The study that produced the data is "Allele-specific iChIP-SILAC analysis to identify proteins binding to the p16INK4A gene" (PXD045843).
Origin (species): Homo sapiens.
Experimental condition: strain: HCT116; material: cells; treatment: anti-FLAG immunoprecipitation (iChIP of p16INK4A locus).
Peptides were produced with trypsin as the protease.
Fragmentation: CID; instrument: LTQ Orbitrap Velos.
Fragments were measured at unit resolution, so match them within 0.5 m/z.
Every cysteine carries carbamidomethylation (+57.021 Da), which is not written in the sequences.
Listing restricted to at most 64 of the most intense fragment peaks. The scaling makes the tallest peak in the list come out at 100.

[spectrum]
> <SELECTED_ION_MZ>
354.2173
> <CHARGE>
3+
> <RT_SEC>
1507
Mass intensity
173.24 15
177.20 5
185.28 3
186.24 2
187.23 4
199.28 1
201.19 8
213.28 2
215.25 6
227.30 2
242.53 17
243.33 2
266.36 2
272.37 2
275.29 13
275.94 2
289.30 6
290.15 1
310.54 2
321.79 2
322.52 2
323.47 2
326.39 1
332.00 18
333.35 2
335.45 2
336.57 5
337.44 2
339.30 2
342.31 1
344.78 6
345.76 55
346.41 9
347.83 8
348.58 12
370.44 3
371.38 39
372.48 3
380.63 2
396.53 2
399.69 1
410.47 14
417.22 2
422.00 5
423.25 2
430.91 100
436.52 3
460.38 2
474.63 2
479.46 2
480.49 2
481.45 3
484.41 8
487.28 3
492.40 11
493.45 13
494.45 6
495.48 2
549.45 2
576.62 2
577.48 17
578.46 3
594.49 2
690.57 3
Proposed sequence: SIR[Label:13C(6)15N(4)]PLLEGR[Label:13C(6)15N(4)]
Conf.: 99%
Mods: a heavy SILAC label on R3 and a heavy SILAC label on R9; Calculated mass: 1059.6304 Da; Precursor error: -0.3 ppm; Intensity explained: 64%; Cleavages seen: 6 of 8; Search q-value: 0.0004; Protein's organism: Homo sapiens; Residues whose order the peaks leave open: S1-I2, P4-L5
Fragment matches:
  173.24 a2
  185.28 y1
  201.19 b2
  242.53 y4++ or y2
  289.30 b5++
  345.76 b6++
  347.83 y6++
  348.58 precursor-H2O+++
  371.38 y3
  372.48 y3 isotope
  410.47 b7++
  430.91 y7++
  484.41 y4
  577.48 b5
  578.46 b5 isotope
  690.57 b6